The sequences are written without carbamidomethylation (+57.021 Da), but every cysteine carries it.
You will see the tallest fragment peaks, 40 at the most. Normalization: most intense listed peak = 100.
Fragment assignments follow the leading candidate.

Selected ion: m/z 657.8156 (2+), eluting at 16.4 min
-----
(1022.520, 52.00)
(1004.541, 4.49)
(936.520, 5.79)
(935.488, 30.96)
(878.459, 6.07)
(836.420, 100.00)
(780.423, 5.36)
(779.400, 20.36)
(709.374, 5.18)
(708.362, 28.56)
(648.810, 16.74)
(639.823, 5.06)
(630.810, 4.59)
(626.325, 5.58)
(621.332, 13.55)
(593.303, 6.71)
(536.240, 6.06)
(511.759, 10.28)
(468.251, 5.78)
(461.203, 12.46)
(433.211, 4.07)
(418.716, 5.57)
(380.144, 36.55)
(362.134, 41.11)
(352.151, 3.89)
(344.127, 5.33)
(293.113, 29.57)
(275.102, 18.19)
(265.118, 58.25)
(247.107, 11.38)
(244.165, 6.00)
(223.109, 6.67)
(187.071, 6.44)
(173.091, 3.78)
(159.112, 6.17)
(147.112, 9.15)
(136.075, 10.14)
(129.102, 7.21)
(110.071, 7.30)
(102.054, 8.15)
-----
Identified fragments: y9 at 836.420; a2 at 265.118; y11 at 1022.520; b3-H2O at 362.134; b3 at 380.144; y10 at 935.488; b2 at 293.113; y7 at 708.362; y8 at 779.400; b2-H2O at 275.102; prec-H2O^2 at 648.810; y6 at 621.332; b4-H2O at 461.203; y11^2 at 511.759; Y immonium at 136.075; y1 at 147.112; a1 at 102.054; y1-H2O at 129.102; y10^2 at 468.251; y9^2 at 418.716; a3 at 352.151
Hits:
1) (+42.01)-SYSVGASGSSSRK (99%)
Mods: acetylation on the N-terminus
Bonds covered: 7 of 12
Protein match: Cleavage and polyadenylation specificity factor subunit 7 (CPSF7, Q8N684)
Location: 407-419
Observed mass: 1313.617 Da
Order not fixed by the main ion series: S1-Y2, G8-R12

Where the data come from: Material from Homo sapiens was analysed. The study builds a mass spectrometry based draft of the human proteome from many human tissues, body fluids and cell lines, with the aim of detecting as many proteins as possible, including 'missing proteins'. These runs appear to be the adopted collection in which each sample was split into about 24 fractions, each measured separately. The proteins underwent trypsin digestion. Fragmentation | HCD.